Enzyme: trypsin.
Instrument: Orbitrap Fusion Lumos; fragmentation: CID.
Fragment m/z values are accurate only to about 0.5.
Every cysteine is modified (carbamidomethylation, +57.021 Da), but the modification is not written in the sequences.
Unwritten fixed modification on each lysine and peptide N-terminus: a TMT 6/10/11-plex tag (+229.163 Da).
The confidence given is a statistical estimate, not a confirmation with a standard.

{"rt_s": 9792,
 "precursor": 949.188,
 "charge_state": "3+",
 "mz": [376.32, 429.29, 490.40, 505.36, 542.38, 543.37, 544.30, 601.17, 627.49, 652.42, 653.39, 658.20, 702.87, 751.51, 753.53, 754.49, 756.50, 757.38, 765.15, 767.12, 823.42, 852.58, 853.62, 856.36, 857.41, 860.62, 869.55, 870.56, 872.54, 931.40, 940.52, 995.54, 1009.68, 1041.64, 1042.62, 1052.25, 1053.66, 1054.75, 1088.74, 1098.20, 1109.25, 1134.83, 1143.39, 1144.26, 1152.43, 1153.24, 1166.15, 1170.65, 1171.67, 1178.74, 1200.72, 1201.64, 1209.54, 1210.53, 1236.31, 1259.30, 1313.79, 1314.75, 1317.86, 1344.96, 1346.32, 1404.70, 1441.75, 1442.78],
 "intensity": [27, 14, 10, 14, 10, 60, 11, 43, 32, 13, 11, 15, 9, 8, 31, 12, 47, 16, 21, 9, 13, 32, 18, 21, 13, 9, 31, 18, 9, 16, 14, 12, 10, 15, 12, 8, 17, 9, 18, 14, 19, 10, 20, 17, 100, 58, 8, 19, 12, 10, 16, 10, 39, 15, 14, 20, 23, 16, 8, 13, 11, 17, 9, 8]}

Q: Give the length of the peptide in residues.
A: It contains 21 residues.

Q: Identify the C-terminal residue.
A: K (lysine).

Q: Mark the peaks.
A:
  376.32 y1+
  490.40 y2+
  627.49 y3+
  756.50 y4+
  869.55 y5+
  940.52 y6+
  1041.64 y7+
  1170.65 y8+
  1317.86 y9+
  1404.70 y10+
  702.87 y10++
  767.12 y11++
  823.42 y12++
  1152.43 y18++
  1209.54 y19++
  1259.30 y20++
  543.37 b3+
  753.53 b5+
  852.58 b6+
  1053.66 b8+
  1200.72 b9+
  601.17 b9++
  1313.79 b10+
  1441.75 b11+
  765.15 b12++
  1178.74 b19++
  544.30 b3+ 13C
  754.49 b5+ 13C
  757.38 y4+ 13C
  853.62 b6+ 13C
  870.56 y5+ 13C
  1042.62 y7+ 13C
  1054.75 b8+ 13C
  1171.67 y8+ 13C
  1201.64 b9+ 13C
  1314.75 b10+ 13C
  1442.78 b11+ 13C

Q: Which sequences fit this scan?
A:
* VVDPIVSNFLQSFETAIEHNK | confident, 99%

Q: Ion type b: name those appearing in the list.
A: b3, b5, b6, b8, b9, b10, b11, b12 and b19.

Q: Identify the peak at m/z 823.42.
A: The ion y12++ accounts for m/z 823.42: the last 12 residues (LQSFETAIEHNK), charge 2+.

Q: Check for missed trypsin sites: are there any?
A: None were missed.

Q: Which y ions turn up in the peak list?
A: y1, y2, y3, y4, y5, y6, y7, y8, y9, y10, y11, y12, y18, y19 and y20.